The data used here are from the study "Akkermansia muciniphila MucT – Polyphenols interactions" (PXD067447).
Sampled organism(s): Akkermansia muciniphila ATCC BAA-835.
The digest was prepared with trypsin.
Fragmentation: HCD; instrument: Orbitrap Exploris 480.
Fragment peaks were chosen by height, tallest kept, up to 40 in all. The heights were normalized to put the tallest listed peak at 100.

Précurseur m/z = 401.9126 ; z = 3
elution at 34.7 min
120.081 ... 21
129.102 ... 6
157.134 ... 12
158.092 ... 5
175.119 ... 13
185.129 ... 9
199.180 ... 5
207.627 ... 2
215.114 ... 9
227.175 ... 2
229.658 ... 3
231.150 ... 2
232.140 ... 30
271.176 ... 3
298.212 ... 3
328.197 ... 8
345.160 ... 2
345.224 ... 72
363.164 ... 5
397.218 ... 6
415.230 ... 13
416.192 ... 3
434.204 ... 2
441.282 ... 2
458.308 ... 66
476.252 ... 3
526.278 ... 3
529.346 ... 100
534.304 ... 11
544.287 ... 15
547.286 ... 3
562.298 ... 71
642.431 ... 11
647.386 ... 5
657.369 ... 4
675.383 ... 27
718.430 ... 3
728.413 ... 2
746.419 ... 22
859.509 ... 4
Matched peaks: F immonium at 120.08; internal-LA-28 at 157.13; y1-17 at 158.09; y1 at 175.12; internal-LA at 185.13; internal-LL-28 at 199.18; y2-17 at 215.11; internal-LL at 227.18; y4(2+) at 229.66; y2 at 232.14; b3 at 271.18; internal-LAL at 298.21; b4 at 328.20; y3 at 345.22; internal-AGSF at 363.16; b5-18 at 397.22; b5 at 415.23; y4-17 at 441.28; y4 at 458.31; y5 at 529.35; a6 at 534.30; b6-18 at 544.29; b6 at 562.30; y6 at 642.43; a7 at 647.39; b7-18 at 657.37; b7 at 675.38; b8-18 at 728.41; b8 at 746.42; b9 at 859.51
Top candidate: KAAGSFLALLGR (99%)
PTMs: none
Elemental formula: C55H94N16O14
Precursor mass error: +2.0 ppm
Backbone bonds with an ion: 9 of 11
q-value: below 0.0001
Protein match: Glucose-6-phosphate isomerase (pgi, B2UNS2)
Protein positions: 448-459
Organism: Akkermansia muciniphila
Precursor neutral mass: 1202.716 Da